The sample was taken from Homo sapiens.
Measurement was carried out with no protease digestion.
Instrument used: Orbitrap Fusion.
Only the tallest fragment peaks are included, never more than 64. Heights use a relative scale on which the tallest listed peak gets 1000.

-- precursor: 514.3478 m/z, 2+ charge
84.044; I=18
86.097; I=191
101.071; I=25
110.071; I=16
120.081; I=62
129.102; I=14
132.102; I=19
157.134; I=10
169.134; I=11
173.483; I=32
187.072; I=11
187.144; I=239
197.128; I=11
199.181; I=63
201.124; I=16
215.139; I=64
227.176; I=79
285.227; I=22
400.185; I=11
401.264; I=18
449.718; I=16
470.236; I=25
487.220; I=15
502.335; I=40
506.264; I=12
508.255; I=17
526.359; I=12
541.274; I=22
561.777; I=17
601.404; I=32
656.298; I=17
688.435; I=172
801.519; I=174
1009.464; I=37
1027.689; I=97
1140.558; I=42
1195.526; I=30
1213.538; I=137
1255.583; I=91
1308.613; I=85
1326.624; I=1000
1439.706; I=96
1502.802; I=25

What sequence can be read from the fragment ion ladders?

The precursor at m/z 514.3478 with charge 2+ has a neutral mass of 1026.681 Da.

y series, read from the C-terminus, starting from water plus a proton (19.018):
y1 132.102: +113.084 = L/I
y? 502.335: +370.233 = a gap (residues unknown)
y? 601.404: +99.069 = V
y? 688.435: +87.031 = S
y? 801.519: +113.084 = L/I
Beyond the last y ion, up to the whole peptide (MH+): 226.17 = perhaps L/I + L/I

The b ladder begins at 1.007 (a proton) and is read from the N-terminus:
b2 227.176: +226.169 = perhaps L/I + L/I
b? 526.359: +299.183 = a gap (could be L/I + W, in either order)

That gives [226.169]LSV[370.233]L; these steps do not settle the rest. Leu and Ile weigh the same, so both are written L.

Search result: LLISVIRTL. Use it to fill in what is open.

The gap of 226.169 is LL, calculated 226.168.
The gap of 370.233 is IRT, calculated 370.233.
Peptide mass: 1026.680 Da (calculated).

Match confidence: very high
Assigned peaks:
ion	m/z
y1	132.102
y4	502.335
y5	601.404
y6	688.435
y7	801.519
y7^2	401.264
b2	227.176
b5	526.359
y2-18	215.139
a2	199.181
precursor	1027.689
imm. L/I	86.097